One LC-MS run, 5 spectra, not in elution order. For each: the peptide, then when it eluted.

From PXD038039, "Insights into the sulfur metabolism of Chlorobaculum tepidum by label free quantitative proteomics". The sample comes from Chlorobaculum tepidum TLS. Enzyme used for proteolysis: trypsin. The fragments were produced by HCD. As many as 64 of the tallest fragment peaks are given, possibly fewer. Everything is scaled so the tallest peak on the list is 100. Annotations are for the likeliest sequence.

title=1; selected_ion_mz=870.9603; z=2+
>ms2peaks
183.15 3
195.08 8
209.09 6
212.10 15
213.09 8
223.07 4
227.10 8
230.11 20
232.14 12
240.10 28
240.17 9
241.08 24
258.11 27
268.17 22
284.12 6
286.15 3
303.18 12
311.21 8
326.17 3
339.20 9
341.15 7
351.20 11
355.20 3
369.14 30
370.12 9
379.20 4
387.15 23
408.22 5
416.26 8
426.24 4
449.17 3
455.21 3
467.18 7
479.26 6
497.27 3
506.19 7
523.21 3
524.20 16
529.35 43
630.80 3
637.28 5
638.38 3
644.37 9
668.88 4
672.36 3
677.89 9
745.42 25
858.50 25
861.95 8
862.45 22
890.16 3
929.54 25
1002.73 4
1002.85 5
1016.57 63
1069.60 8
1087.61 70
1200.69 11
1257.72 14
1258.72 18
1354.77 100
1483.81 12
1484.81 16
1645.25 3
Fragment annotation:
232.14 → y2+ +GR
303.18 → y3+ +A
416.26 → y4+ +L
529.35 → y5+ +L
644.37 → y6+ +D
745.42 → y7+ +T
858.50 → y8+ +L
929.54 → y9+ +A
1016.57 → y10+ +S
1087.61 → y11+ +A
1200.69 → y12+ +L
1257.72 → y13+ +G
1354.77 → y14+ +P
677.89 → y14++
1483.81 → y15+ +E
258.11 → b2+ +QE
387.15 → b3+ +E
286.15 → y3-NH3+
1069.60 → y11-H2O+
668.88 → y14-H2O++
240.10 → b2-H2O+
241.08 → b2-NH3+
369.14 → b3-H2O+
370.12 → b3-NH3+
467.18 → b4-NH3+
523.21 → b5-H2O+
524.20 → b5-NH3+
637.28 → b6-NH3+
230.11 → a2+
861.95 → prec-H2O++
862.45 → prec-NH3++
209.09 → internal EP-H2O
227.10 → internal EP
268.17 → internal PGL
284.12 → internal EPG
339.20 → internal PGLA
426.24 → internal PGLAS
497.27 → internal PGLASA
1258.72 → y13+ M+1
1484.81 → y15+ M+1
Interpretation: QEEPGLASALTDLLAGR
Assignment confidence: firm, 99%
Other contenders: none
Eluted at 178.0 min

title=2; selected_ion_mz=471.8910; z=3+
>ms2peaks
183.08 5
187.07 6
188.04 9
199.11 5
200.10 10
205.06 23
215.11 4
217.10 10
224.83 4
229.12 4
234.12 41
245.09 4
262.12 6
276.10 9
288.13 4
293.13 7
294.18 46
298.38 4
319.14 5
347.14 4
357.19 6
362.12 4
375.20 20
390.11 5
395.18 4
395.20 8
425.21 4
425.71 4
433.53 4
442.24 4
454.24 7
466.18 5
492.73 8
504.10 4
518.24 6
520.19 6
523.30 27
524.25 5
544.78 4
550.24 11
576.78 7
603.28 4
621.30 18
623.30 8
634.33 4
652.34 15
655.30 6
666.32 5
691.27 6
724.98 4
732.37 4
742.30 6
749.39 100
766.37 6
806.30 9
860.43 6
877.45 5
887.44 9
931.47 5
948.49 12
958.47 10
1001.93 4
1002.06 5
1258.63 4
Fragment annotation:
523.30 → y4+
652.34 → y5+ +E
749.39 → y6+ +P
375.20 → y6++
877.45 → y7+ +Q
948.49 → y8+ +A
576.78 → y10++ +GM[Oxidation]
262.12 → b2+ +NF
319.14 → b3+ +G
466.18 → b4+ +M[Oxidation]
634.33 → y5-H2O+
860.43 → y7-NH3+
931.47 → y8-NH3+
544.78 → y10-CH4SO++
245.09 → b2-NH3+
520.19 → b5-NH3+
234.12 → a2+
187.07 → internal EG
200.10 → internal AQ
205.06 → internal GM[Oxidation]
276.10 → internal GM[Oxidation]A
347.14 → internal M[Oxidation]AQ
Interpretation: NFGM[Oxidation]AQPEGYRK
Assignment confidence: firm, 99%
Other contenders: none
Eluted at 50.2 min

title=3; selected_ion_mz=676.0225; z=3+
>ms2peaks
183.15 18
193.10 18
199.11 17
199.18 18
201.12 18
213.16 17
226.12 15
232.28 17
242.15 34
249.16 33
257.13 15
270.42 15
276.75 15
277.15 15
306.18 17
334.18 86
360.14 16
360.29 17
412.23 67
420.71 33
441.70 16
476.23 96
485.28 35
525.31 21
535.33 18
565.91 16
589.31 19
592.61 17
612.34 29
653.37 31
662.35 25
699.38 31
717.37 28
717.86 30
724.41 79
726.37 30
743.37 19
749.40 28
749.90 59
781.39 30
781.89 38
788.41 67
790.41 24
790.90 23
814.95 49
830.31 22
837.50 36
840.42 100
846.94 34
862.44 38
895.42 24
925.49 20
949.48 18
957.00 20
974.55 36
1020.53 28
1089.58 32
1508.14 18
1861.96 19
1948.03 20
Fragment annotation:
476.23 → y4+
589.31 → y5+ +L
717.37 → y6+ +Q
788.41 → y7+ +A
662.35 → y12++
726.37 → y13++ +Q
790.41 → y14++ +Q
846.94 → y15++ +L
957.00 → y17++ +GY
334.18 → b3+ +LGY
412.23 → y4-CH4SO+
525.31 → y5-CH4SO+
653.37 → y6-CH4SO+
724.41 → y7-CH4SO+
837.50 → y8-CH4SO+
974.55 → y9-CH4SO+
1089.58 → y10-CH4SO+
717.86 → y13-NH3++
781.39 → y14-H2O++
781.89 → y14-NH3++
814.95 → y15-CH4SO++
306.18 → a3+
Interpretation: LGYLQQAVDHLAQLPGM[Oxidation]R
Assignment confidence: firm, 99%
Other contenders: none
Eluted at 160.1 min

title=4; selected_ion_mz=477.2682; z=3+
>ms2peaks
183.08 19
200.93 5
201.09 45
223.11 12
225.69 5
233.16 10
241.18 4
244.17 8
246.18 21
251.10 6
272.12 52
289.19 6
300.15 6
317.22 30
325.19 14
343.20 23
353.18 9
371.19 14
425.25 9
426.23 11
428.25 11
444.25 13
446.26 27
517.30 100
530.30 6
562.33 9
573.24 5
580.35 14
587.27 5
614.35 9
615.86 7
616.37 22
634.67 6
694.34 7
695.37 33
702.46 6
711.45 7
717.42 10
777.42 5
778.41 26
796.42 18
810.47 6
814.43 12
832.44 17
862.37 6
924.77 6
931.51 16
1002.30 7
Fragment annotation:
246.18 → y2+ +VK
317.22 → y3+ +A
446.26 → y4+ +E
517.30 → y5+ +A
616.37 → y6+ +V
717.42 → y7+ +T
832.44 → y8+ +D
931.51 → y9+ +V
530.30 → y10++ +K
201.09 → b2+ +EA
371.19 → b4+ +GL
814.43 → b8+
428.25 → y4-H2O+
183.08 → b2-H2O+
353.18 → b4-H2O+
580.35 → b6-H2O+
695.37 → b7-H2O+
796.42 → b8-H2O+
343.20 → a4+
272.12 → internal AEA
300.15 → internal VAE
444.25 → internal KVDT
Interpretation: EAGLKVDTVAEAVK
Assignment confidence: firm, 99%
Other contenders: none
Eluted at 91.7 min

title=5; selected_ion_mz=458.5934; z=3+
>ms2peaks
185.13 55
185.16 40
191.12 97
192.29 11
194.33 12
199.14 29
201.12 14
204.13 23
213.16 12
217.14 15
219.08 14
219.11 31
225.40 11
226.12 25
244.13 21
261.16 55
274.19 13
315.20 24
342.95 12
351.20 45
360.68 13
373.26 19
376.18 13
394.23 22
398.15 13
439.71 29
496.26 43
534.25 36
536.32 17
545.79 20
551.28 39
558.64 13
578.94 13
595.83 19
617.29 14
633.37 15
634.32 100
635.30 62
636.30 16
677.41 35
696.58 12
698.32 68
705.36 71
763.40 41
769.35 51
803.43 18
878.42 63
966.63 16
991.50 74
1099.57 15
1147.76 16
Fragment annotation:
204.13 → y2+ +GK
261.16 → y3+ +G
376.18 → y4+ +D
534.25 → y6+ +SA
635.30 → y7+ +T
763.40 → y8+ +K
878.42 → y9+ +D
439.71 → y9++
991.50 → y10+ +L
496.26 → y10++
545.79 → y11++ +V
185.13 → b2+ +IA
244.13 → y3-NH3+
617.29 → y7-H2O+
Interpretation: IAVVLDKTSADGGK
Assignment confidence: firm, 99%
Other contenders: none
Probable second peptide in the scan: FAM[Oxidation]AEGFK (2+, m/z 458.72): b2+ 219.11, y3+ 351.20, y5+ 551.28, y6+ 698.32, y7+ 769.35
Eluted at 69.6 min